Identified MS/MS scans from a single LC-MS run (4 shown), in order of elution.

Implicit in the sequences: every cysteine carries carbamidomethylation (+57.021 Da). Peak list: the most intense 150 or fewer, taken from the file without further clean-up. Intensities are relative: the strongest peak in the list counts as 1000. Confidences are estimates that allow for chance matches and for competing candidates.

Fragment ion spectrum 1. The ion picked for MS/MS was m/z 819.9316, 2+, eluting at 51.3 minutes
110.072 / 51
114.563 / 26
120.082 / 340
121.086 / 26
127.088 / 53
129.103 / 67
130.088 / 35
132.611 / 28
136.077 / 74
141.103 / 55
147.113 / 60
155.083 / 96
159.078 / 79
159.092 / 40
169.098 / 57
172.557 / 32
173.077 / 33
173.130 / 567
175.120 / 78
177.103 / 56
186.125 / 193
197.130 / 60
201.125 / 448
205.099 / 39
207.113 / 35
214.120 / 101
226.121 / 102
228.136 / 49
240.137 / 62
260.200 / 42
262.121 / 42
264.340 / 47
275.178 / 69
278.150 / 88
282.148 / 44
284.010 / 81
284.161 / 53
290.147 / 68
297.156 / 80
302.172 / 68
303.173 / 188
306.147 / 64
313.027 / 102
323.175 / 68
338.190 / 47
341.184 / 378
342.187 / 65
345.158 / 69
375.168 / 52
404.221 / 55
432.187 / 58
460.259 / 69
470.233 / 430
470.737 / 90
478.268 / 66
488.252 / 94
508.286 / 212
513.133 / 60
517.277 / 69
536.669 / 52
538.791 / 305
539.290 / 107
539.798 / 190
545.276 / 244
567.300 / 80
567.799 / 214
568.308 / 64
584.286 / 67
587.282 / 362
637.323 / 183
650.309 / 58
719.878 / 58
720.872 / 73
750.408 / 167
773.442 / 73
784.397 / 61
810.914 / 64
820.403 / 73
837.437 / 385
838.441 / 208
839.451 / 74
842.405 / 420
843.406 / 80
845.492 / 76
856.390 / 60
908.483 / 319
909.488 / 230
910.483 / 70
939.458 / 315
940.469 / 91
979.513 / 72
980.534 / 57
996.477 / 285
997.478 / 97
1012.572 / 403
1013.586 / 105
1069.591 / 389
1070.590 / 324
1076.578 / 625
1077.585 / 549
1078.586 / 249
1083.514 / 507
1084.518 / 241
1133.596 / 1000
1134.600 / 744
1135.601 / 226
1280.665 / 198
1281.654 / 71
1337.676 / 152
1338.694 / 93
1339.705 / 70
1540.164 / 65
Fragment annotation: 147.113 y1, 260.200 y2, 508.286 y4, 637.323 y5, 750.408 y6, 837.437 y7, 908.483 y8, 979.513 y9, 1076.578 y10, 538.791 y10++, 1133.596 y11, 567.300 y11++, 1280.665 y12, 1337.676 y13, 719.878 y14++, 201.125 b2, 302.172 b3, 129.103 y1-H2O, 130.088 y1-NH3, 773.442 y7-CH4SO, 1012.572 y10-CH4SO, 1069.591 y11-CH4SO, 284.161 b3-H2O, 341.184 b4-H2O, 488.252 b5-H2O, 545.276 b6-H2O, 784.397 b9-H2O, 173.130 a2, 810.914 precursor-H2O++, 127.088 int. GP-CO, 141.103 int. PA-CO, 155.083 int. GP, 159.078 int. TG, 169.098 int. PA, 177.103 int. GF-CO, 205.099 int. GF, 226.121 int. GPA, 240.137 int. PAA, 262.121 int. GFG, 297.156 int. GPAA, 306.147 int. TGF, 120.082 immonium F, 121.086 immonium F isotope, 342.187 b4-H2O isotope, 539.290 y10++ isotope, 838.441 y7 isotope, 839.451 y7 2nd isotope, 909.488 y8 isotope, 910.483 y8 2nd isotope, 1070.590 y11-CH4SO isotope, 1077.585 y10 isotope, 1078.586 y10 2nd isotope, 1134.600 y11 isotope, 1135.601 y11 2nd isotope
First choice: SLTGFGPAASIEM(ox)TLK
ID confidence: high, 99%

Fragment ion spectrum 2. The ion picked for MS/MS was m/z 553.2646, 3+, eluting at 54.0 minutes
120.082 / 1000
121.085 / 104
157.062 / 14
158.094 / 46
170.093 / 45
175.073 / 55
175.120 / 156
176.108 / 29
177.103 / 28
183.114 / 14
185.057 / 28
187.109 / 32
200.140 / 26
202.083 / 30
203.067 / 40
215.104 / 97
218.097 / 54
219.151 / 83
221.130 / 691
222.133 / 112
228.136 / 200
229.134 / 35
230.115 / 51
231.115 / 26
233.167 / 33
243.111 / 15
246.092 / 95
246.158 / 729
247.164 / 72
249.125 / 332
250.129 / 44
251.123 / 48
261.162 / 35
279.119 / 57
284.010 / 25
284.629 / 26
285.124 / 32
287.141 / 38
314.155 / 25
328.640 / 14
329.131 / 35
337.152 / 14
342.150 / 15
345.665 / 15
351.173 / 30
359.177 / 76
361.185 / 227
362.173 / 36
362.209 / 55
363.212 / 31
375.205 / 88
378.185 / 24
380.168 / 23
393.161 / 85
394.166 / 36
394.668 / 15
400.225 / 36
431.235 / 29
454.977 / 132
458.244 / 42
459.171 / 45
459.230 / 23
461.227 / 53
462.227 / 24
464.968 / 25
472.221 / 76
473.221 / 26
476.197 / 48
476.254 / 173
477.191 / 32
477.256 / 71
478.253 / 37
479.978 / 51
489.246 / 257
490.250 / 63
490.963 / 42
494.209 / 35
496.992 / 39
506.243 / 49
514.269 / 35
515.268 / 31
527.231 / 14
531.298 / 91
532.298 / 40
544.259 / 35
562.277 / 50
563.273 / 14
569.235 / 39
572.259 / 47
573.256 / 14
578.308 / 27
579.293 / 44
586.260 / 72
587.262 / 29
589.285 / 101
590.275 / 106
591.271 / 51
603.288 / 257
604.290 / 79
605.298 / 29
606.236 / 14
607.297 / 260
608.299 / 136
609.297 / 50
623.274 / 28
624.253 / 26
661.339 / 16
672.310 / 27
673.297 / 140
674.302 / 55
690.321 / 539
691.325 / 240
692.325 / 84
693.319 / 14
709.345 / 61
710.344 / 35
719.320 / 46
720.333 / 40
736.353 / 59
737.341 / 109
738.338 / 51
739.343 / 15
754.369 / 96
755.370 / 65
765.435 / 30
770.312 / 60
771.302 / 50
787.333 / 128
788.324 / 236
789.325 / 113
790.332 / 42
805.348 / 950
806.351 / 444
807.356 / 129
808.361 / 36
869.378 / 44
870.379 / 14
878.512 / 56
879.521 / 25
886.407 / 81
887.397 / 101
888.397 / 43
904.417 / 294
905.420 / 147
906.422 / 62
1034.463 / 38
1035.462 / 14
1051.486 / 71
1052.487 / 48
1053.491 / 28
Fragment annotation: 175.120 y1, 246.158 y2, 361.185 y3, 489.246 y4, 603.288 y5, 690.321 y6, 345.665 y6++, 805.348 y7, 904.417 y8, 1051.486 y9, 249.125 b2, 362.209 b3, 476.254 b4, 607.297 b5, 754.369 b6, 158.094 y1-NH3, 229.134 y2-NH3, 472.221 y4-NH3, 586.260 y5-NH3, 672.310 y6-H2O, 673.297 y6-NH3, 337.152 y6-NH3++, 787.333 y7-H2O, 788.324 y7-NH3, 886.407 y8-H2O, 887.397 y8-NH3, 1034.463 y9-NH3, 231.115 b2-H2O, 458.244 b4-H2O, 459.230 b4-NH3, 589.285 b5-H2O, 736.353 b6-H2O, 737.341 b6-NH3, 221.130 a2, 175.073 int. DS-CO, 185.057 int. DS-H2O, 187.109 int. VD-CO, 200.140 int. LN-CO, 202.083 int. SN, 203.067 int. DS, 215.104 int. VD, 218.097 int. NM-CO, 228.136 int. LN, 233.167 int. FL-CO, 243.111 int. NQ, 246.092 int. NM, 251.123 int. MF-CO, 261.162 int. FL, 279.119 int. MF, 359.177 int. LNM, 362.173 int. FVD, 375.205 int. FLN, 378.185 int. MFV, 393.161 int. NMF, 506.243 int. FLNM, 120.082 immonium F, 121.085 immonium F isotope, 222.133 a2 isotope, 250.129 b2 isotope, 394.166 int. NMF isotope, 473.221 y4-NH3 isotope, 477.256 b4 isotope, 490.250 y4 isotope, 587.262 y5-NH3 isotope, 604.290 y5 isotope, 605.298 y5 2nd isotope, 608.299 b5 isotope, 609.297 b5 2nd isotope, 674.302 y6-NH3 isotope, 691.325 y6 isotope, 692.325 y6 2nd isotope, 738.338 b6-NH3 isotope, 739.343 b6-NH3 2nd isotope, 755.370 b6 isotope, 789.325 y7-NH3 isotope, 790.332 y7-NH3 2nd isotope, 806.351 y7 isotope, 807.356 y7 2nd isotope, 808.361 y7 3rd isotope, 888.397 y8-NH3 isotope, 905.420 y8 isotope, 906.422 y8 2nd isotope, 1035.462 y9-NH3 isotope, 1052.487 y9 isotope, 1053.491 y9 2nd isotope
First choice: TFLNMFVDSNQDAR
ID confidence: high, 99%

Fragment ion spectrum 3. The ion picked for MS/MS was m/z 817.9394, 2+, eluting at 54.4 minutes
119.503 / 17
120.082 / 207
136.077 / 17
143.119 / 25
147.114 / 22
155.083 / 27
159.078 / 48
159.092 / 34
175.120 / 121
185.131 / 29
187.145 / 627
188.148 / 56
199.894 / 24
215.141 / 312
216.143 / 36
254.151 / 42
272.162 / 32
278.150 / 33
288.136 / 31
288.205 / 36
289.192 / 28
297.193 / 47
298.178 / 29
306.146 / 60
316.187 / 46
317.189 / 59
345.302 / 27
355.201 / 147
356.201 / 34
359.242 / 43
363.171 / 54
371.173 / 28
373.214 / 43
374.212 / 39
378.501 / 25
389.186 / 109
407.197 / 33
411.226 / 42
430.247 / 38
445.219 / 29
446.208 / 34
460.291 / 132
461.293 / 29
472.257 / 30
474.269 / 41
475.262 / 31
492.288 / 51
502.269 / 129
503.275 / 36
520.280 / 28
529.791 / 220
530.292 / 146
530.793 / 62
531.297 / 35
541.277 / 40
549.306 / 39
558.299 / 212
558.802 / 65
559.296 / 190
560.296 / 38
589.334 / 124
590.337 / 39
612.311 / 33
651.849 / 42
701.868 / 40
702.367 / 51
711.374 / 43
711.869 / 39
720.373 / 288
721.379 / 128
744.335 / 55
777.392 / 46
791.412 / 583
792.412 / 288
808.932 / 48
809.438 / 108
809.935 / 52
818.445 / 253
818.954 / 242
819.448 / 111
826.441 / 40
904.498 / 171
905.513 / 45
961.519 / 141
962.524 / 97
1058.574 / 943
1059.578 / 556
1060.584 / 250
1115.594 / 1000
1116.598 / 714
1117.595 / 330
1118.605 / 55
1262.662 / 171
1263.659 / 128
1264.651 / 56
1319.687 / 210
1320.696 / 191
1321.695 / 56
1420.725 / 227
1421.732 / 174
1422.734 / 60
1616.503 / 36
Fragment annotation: 175.120 y1, 288.205 y2, 359.242 y3, 460.291 y4, 589.334 y5, 720.373 y6, 791.412 y7, 904.498 y8, 961.519 y9, 1058.574 y10, 529.791 y10++, 1115.594 y11, 558.299 y11++, 1262.662 y12, 1319.687 y13, 1420.725 y14, 215.141 b2, 316.187 b3, 373.214 b4, 520.280 b5, 702.367 y6-H2O, 472.257 y9-H2O++, 701.868 y14-H2O++, 298.178 b3-H2O, 355.201 b4-H2O, 502.269 b5-H2O, 559.296 b6-H2O, 187.145 a2, 492.288 a5, 808.932 precursor-H2O++, 155.083 int. GP, 159.078 int. TG, 185.131 int. LA, 254.151 int. LTG-H2O, 272.162 int. LTG, 288.136 int. TGF-H2O, 306.146 int. TGF, 363.171 int. TGFG, 120.082 immonium F, 188.148 a2 isotope, 216.143 b2 isotope, 356.201 b4-H2O isotope, 461.293 y4 isotope, 503.275 b5-H2O isotope, 530.292 y10++ isotope, 530.793 y10++ 2nd isotope, 531.297 y10++ 3rd isotope, 558.802 y11++ isotope, 560.296 b6-H2O isotope, 590.337 y5 isotope, 721.379 y6 isotope, 792.412 y7 isotope, 962.524 y9 isotope, 1059.578 y10 isotope, 1060.584 y10 2nd isotope, 1116.598 y11 isotope, 1117.595 y11 2nd isotope, 1118.605 y11 3rd isotope, 1263.659 y12 isotope, 1320.696 y13 isotope, 1321.695 y13 2nd isotope, 1421.732 y14 isotope, 1422.734 y14 2nd isotope
First choice: TLTGFGPGLAMETALR
ID confidence: high, 99%

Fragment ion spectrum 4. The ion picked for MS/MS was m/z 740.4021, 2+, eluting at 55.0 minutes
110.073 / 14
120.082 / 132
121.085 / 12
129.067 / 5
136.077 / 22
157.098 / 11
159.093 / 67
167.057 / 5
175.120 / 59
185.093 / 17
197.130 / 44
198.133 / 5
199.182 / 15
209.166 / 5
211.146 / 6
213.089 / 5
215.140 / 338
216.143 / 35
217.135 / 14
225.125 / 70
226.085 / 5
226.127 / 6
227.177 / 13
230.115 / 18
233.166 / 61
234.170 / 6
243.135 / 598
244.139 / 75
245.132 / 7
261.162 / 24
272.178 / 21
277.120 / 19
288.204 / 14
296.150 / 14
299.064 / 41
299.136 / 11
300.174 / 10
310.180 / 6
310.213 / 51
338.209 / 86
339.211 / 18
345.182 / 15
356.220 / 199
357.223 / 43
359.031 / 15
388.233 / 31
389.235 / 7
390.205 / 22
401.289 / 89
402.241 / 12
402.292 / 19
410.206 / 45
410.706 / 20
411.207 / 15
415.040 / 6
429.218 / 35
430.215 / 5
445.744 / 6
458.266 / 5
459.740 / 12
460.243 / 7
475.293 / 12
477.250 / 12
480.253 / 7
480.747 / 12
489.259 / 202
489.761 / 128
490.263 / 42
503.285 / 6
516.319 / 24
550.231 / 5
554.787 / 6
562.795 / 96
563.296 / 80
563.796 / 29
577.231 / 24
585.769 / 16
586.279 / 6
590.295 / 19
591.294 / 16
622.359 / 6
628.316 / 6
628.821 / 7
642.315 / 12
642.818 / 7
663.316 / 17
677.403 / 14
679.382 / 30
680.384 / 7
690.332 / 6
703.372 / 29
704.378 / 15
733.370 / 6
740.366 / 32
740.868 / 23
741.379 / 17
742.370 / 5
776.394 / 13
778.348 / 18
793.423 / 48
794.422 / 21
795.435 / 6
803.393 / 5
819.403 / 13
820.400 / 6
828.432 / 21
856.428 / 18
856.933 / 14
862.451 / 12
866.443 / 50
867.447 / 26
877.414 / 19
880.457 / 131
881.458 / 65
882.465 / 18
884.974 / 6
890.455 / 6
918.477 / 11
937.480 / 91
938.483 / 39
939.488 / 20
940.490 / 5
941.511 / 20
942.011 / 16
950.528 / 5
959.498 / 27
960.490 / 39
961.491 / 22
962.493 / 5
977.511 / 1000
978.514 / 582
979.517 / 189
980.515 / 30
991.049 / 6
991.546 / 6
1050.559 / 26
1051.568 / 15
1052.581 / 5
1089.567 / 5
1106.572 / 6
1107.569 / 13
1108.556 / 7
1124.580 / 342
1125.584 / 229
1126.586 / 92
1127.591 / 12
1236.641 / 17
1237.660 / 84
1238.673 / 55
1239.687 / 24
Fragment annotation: 175.120 y1, 288.204 y2, 401.289 y3, 516.319 y4, 679.382 y5, 793.423 y6, 880.457 y7, 977.511 y8, 489.259 y8++, 1124.580 y9, 562.795 y9++, 1237.660 y10, 243.135 b2, 356.220 b3, 503.285 b4, 776.394 y6-NH3, 862.451 y7-H2O, 959.498 y8-H2O, 960.490 y8-NH3, 480.253 y8-H2O++, 480.747 y8-NH3++, 1106.572 y9-H2O, 225.125 b2-H2O, 338.209 b3-H2O, 215.140 a2, 475.293 a4, 157.098 int. PS-CO, 185.093 int. PS, 199.182 int. LI-CO, 217.135 int. FP-CO, 227.177 int. LI, 233.166 int. IF-CO, 245.132 int. FP, 261.162 int. IF, 299.136 int. PSN, 577.231 int. PSNYD, 120.082 immonium F, 136.077 immonium Y, 121.085 immonium F isotope, 216.143 a2 isotope, 226.127 b2-H2O isotope, 234.170 int. IF-CO isotope, 244.139 b2 isotope, 339.211 b3-H2O isotope, 357.223 b3 isotope, 402.292 y3 isotope, 489.761 y8++ isotope, 490.263 y8++ 2nd isotope, 563.296 y9++ isotope, 563.796 y9++ 2nd isotope, 680.384 y5 isotope, 794.422 y6 isotope, 881.458 y7 isotope, 882.465 y7 2nd isotope, 961.491 y8-NH3 isotope, 962.493 y8-NH3 2nd isotope, 978.514 y8 isotope, 979.517 y8 2nd isotope, 980.515 y8 3rd isotope, 1125.584 y9 isotope, 1126.586 y9 2nd isotope, 1127.591 y9 3rd isotope, 1238.673 y10 isotope, 1239.687 y10 2nd isotope
First choice: ELIFPSNYDLLR
ID confidence: high, 99%

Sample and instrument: The biological material was derived from Homo sapiens. Proteolysis: trypsin. The peptide ions were fragmented by HCD.